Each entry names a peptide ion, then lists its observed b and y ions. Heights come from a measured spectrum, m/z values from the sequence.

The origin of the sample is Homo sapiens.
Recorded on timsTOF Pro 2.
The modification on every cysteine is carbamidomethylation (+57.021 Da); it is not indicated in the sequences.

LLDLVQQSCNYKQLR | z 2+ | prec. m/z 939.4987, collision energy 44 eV
1) 227.175:17 b2
2) 342.202:66 b3
3) 416.262:59 y3
4) 455.286:46 b4
5) 544.357:73 y4
6) 554.355:68 b5
7) 682.413:17 b6
8) 707.420:66 y5
9) 821.463:17 y6
10) 897.504:44 b8
11) 1068.526:42 y8
12) 1196.584:100 y9
13) 1324.643:88 y10
14) 1423.711:19 y11

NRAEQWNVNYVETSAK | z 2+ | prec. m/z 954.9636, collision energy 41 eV
1) 218.150:100 y2
2) 305.182:54 y3
3) 406.230:34 y4
4) 471.231:72 b4
5) 535.272:16 y5
6) 634.341:46 y6
7) 899.412:18 b7
8) 1112.523:52 b9
9) 1638.776:79 y14

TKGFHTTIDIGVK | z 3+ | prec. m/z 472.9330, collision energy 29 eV
1) 303.203:73 y3
2) 416.287:56 y4
3) 492.280:56 y9(2+)
4) 531.314:100 y5
5) 644.398:52 y6
6) 745.445:40 y7

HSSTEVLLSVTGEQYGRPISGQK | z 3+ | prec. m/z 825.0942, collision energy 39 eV
1) 225.098:64 b2
2) 377.690:96 b7(2+)
3) 419.225:36 y4
4) 434.232:71 b8(2+)
5) 532.309:17 y5
6) 542.221:61 b5
7) 567.307:30 y10(2+)
8) 577.806:97 b11(2+)
9) 641.289:36 b6
10) 660.339:57 y12(2+)
11) 710.863:38 y13(2+)
12) 754.373:64 b7
13) 803.913:93 y15(2+)
14) 816.399:29 b15(2+)
15) 842.484:13 y8
16) 860.455:100 y16(2+)
17) 867.457:14 b8
18) 916.997:28 y17(2+)
19) 922.961:47 b17(2+)
20) 954.489:26 b9
21) 966.531:57 y18(2+)
22) 1005.548:30 y9
23) 1028.029:34 b19(2+)
24) 1031.052:55 y19(2+)
25) 1125.092:74 y21(2+)
26) 1133.606:34 y10
27) 1168.608:66 y22(2+)
28) 1319.670:49 y12

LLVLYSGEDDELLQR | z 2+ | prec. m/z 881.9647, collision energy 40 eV
1) 326.244:58 b3
2) 439.328:11 b4
3) 529.346:100 y4
4) 602.391:28 b5
5) 658.388:29 y5
6) 689.423:11 b6
7) 773.415:36 y6
8) 888.442:43 y7
9) 1074.506:53 y9
10) 1161.538:52 y10
11) 1324.602:25 y11
12) 1437.686:36 y12

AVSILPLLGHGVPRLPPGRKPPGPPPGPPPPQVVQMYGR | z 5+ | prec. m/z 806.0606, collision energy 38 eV
1) 258.145:15 b3
2) 371.229:97 b4
3) 395.204:39 y3
4) 526.244:81 y4
5) 539.279:45 y9(2+)
6) 587.805:76 y10(2+)
7) 636.332:60 y11(2+)
8) 654.303:85 y5
9) 684.858:66 y12(2+)
10) 753.371:15 y6
11) 762.475:39 b15(2+)
12) 980.498:34 y8
13) 984.512:100 y19(2+)
14) 1077.551:81 y9
15) 1155.120:16 y22(2+)
16) 1174.604:15 y10
17) 1271.656:46 y11
18) 1522.783:36 y14

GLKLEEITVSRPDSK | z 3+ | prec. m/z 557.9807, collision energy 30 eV
1) 234.145:37 y2
2) 412.292:13 b4
3) 446.225:24 y4
4) 541.334:68 b5
5) 566.304:77 y10(2+)
6) 602.326:33 y5
7) 613.859:24 b11(2+)
8) 630.825:43 y11(2+)
9) 670.377:59 b6
10) 687.367:18 y12(2+)
11) 689.358:15 y6
12) 719.899:100 b13(2+)
13) 751.415:61 y13(2+)
14) 783.461:13 b7
15) 788.426:62 y7
16) 889.474:43 y8
17) 1002.558:25 y9
18) 1131.600:13 y10

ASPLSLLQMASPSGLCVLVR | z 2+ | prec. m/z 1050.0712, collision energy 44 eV
1) 274.187:54 y2
2) 369.213:11 b4
3) 387.271:54 y3
4) 456.245:26 b5
5) 486.340:100 y4
6) 569.329:78 b6
7) 646.370:25 y5
8) 682.413:73 b7
9) 810.472:48 b8
10) 816.476:11 y7
11) 941.512:41 b9
12) 1000.561:100 y9
13) 1012.550:78 b10
14) 1087.593:92 y10
15) 1099.582:38 b11
16) 1158.630:44 y11
17) 1289.670:34 y12
18) 1417.729:29 y13
19) 1530.813:25 y14
20) 1643.897:10 y15